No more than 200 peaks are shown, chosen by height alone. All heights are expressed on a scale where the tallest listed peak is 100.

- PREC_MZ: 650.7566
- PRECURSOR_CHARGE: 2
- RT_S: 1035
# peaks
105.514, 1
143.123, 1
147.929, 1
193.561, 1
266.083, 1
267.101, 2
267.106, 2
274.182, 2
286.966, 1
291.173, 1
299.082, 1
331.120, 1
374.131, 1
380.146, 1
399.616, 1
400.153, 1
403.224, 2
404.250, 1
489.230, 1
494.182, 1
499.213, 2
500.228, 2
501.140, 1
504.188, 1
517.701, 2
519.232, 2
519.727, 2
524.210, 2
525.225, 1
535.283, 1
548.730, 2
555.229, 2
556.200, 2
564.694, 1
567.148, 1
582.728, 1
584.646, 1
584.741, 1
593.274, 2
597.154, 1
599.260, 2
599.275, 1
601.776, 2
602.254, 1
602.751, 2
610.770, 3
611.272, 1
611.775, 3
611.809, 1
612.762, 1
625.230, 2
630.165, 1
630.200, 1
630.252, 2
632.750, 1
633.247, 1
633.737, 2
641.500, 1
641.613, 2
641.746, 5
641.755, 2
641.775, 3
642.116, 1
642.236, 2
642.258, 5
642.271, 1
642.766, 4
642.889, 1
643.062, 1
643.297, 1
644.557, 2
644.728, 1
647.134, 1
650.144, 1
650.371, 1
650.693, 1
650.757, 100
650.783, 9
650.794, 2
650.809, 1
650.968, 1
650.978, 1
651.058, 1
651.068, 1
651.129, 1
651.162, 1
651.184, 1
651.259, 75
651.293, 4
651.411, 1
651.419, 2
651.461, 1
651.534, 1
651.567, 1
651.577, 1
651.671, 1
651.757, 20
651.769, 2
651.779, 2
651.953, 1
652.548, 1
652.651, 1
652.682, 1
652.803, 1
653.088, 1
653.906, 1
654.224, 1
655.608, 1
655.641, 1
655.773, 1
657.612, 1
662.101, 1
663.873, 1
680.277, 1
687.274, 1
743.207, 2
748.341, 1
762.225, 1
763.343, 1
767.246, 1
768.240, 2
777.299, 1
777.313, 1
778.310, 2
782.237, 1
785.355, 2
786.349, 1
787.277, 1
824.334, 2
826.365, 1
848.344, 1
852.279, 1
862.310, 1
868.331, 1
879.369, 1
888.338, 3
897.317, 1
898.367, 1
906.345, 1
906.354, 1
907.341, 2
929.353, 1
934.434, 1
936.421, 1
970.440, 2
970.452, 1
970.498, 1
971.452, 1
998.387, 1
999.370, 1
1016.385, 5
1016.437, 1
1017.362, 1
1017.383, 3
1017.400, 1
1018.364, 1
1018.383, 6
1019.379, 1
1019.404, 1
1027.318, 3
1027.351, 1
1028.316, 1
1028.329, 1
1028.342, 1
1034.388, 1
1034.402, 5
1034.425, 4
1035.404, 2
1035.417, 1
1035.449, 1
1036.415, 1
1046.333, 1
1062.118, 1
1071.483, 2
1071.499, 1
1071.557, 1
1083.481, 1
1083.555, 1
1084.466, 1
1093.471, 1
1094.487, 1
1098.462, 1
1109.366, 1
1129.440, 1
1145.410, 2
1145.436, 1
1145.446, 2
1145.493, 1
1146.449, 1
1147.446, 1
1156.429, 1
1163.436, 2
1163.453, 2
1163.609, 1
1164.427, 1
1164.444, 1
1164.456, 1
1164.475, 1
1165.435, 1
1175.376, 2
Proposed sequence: HEQEY[+79.9663]MEVR, 99%
Molecular formula: C51H78N15O21PS; Theoretical neutral mass: 1299.4955 Da; Share of listed intensity explained: 12%; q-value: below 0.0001; Protein match: Transmembrane emp24 domain-containing protein 2 (TMED2, Q15363); Location: 146-154; Taxon: Homo sapiens; Neutral mass: 1299.499 Da
Marked peaks:
b2 267.11
y2 274.18
y5-18^2+ 380.15
y3 403.22
y7^2+ 517.70
b4 524.21
prec-98^2+ 601.78
prec-18^2+ 641.75
prec-17^2+ 642.24
b5 767.25
y5 777.30
y6-18 888.34
y6 906.35
y7-18 1016.39
y7-17 1017.36
y7-18 iso1 1017.38
b7 1027.32
b7 iso1 1028.32
b7 iso1 1028.33
y7 1034.40
y7 iso1 1035.40
y7 iso2 1036.42
b8-17 1109.37
y8-18 1145.44
y8-18 iso1 1146.45
y8-18 iso2 1147.45
y8 1163.44

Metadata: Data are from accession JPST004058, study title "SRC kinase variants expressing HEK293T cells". The origin of the sample is Homo sapiens. Sample conditions: strain: HEK293T; material: cell lysate; extract: TiO2 phosphopeptide enrichment. Enzymatic digestion was performed using trypsin.